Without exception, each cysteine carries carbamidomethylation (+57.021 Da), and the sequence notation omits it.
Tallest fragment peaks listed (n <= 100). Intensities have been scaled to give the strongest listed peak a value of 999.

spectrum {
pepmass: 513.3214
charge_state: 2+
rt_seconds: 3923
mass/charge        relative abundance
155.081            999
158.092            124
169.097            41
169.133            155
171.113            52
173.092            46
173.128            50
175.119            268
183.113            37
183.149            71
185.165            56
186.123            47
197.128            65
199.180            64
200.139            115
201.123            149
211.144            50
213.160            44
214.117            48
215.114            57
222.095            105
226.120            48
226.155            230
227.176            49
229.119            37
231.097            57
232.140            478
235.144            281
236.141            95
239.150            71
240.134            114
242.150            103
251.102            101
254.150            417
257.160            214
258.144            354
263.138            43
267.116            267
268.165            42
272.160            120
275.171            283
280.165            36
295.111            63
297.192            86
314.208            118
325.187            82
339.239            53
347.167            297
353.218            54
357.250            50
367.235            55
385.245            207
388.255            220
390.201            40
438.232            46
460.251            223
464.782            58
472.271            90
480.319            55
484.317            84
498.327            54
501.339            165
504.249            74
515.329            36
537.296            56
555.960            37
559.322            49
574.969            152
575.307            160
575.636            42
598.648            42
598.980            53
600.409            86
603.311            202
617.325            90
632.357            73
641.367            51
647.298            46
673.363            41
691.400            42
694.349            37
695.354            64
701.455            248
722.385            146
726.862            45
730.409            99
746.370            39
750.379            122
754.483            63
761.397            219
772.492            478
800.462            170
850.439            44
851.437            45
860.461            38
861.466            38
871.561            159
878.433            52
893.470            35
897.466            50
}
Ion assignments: 155.08 b2, 772.49 y7, 254.15 b3, 258.14 y2-17, 275.17 y2, 701.46 y6, 226.16 a3, 388.26 y3, 257.16 y2-18, 385.25 internal ATVL, 501.34 y4, 871.56 y8, 272.16 internal VAT, 314.21 internal TVL, 236.14 b3-18, 600.41 y5, 297.19 a4, 484.32 y4-17, 325.19 b4, 754.48 y7-18, 268.17 internal PVA
Best hit: GPVATVLIQK
Match probability: 0.99
Mods: none | Formula: C47H84N12O13 | Calculated monoisotopic mass: 1024.6281 Da | Precursor error: +0.2 ppm | Intensity explained: 41% | Bond coverage: 7 of 9 | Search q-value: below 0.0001 | Source protein: Translation initiation factor IF-2 (infB, Q5LWL4) | Order not shown by the fragments: G1-P2, Q9-K10
Looks chimeric with: AAAKPLKELGEHPEHGGAVNVLDGR, charge 5, m/z 513.88; its peaks: 175.12 y1, 214.12 b3, 232.14 y2, 347.17 y3, 460.25 y4, 559.32 y5, 673.36 y6

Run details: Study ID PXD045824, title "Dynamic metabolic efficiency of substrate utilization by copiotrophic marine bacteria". Species in the dataset: Alteromonas macleodii and Ruegeria pomeroyi DSS-3. Sample conditions: strain: DSS-3; material: cells; medium: glucose + acetate. For digestion, trypsin was used. Mass spectrometer used: Orbitrap Fusion.